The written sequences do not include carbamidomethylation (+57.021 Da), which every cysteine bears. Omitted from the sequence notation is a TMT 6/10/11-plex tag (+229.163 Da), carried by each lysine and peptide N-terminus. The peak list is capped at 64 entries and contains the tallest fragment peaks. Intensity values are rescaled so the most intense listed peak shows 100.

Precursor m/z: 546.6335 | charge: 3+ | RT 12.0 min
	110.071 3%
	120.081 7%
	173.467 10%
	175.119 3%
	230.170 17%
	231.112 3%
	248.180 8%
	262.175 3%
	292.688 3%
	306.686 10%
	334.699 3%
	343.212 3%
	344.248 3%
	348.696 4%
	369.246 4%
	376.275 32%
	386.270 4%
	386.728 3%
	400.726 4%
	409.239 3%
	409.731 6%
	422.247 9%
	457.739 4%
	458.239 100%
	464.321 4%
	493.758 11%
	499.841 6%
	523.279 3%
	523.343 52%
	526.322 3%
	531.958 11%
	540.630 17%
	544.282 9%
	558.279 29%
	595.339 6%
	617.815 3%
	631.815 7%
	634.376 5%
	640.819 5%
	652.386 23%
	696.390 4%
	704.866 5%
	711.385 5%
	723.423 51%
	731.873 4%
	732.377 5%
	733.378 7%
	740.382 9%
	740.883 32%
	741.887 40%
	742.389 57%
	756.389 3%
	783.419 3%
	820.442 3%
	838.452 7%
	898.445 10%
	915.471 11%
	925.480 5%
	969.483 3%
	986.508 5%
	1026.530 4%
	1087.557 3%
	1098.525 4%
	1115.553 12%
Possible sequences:
#1 RPETSDAEFK 0.99
Modifications: only the fixed ones
Calculated mass: 1636.8826 Da
Precursor mass error: -2.4 ppm
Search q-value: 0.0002
Organism: Chaetomium thermophilum
Residues the ladder does not order: P2-E3
Annotation:
	110.071 3% <n/a>
	120.081 7% <F immonium>
	173.467 10% <n/a>
	175.119 3% <n/a>
	230.170 17% <cleaved tag>
	231.112 3% <n/a>
	248.180 8% <n/a>
	262.175 3% <y2++>
	292.688 3% <n/a>
	306.686 10% <b3++>
	334.699 3% <n/a>
	343.212 3% <n/a>
	344.248 3% <n/a>
	348.696 4% <b4-NH3++>
	369.246 4% <n/a>
	376.275 32% <y1>
	386.270 4% <b1>
	386.728 3% <n/a>
	400.726 4% <b5++>
	409.239 3% <n/a>
	409.731 6% <n/a>
	422.247 9% <n/a>
	457.739 4% <n/a>
	458.239 100% <b6++>
	464.321 4% <n/a>
	493.758 11% <b7++>
	499.841 6% <n/a>
	523.279 3% <n/a>
	523.343 52% <y2>
	526.322 3% <n/a>
	531.958 11% <n/a>
	540.630 17% <parent-H2O+++>
	544.282 9% <n/a>
	558.279 29% <b8++>
	595.339 6% <b3-NH3>
	617.815 3% <y9-H2O++>
	631.815 7% <b9++>
	634.376 5% <y3-H2O>
	640.819 5% <n/a>
	652.386 23% <y3>
	696.390 4% <b4-NH3>
	704.866 5% <n/a>
	711.385 5% <n/a>
	723.423 51% <y4>
	731.873 4% <n/a>
	732.377 5% <n/a>
	733.378 7% <n/a>
	740.382 9% <n/a>
	740.883 32% <n/a>
	741.887 40% <n/a>
	742.389 57% <n/a>
	756.389 3% <n/a>
	783.419 3% <b5-NH3>
	820.442 3% <y5-H2O>
	838.452 7% <y5>
	898.445 10% <b6-NH3>
	915.471 11% <b6>
	925.480 5% <y6>
	969.483 3% <b7-NH3>
	986.508 5% <b7>
	1026.530 4% <y7>
	1087.557 3% <a8>
	1098.525 4% <b8-NH3>
	1115.553 12% <b8>

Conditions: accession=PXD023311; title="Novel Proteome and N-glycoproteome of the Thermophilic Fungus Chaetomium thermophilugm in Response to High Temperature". Sample source (organism): Thermochaetoides thermophila. Experimental condition: strain: CGMCC 3.17990; material: mycelium; medium: CCM medium; time: 3 days growth; temperature: 30, 50 and 55 °C mixed in one TMT set; fraction: 9. Cleavage enzyme: trypsin. Measured on Q Exactive Plus (HCD).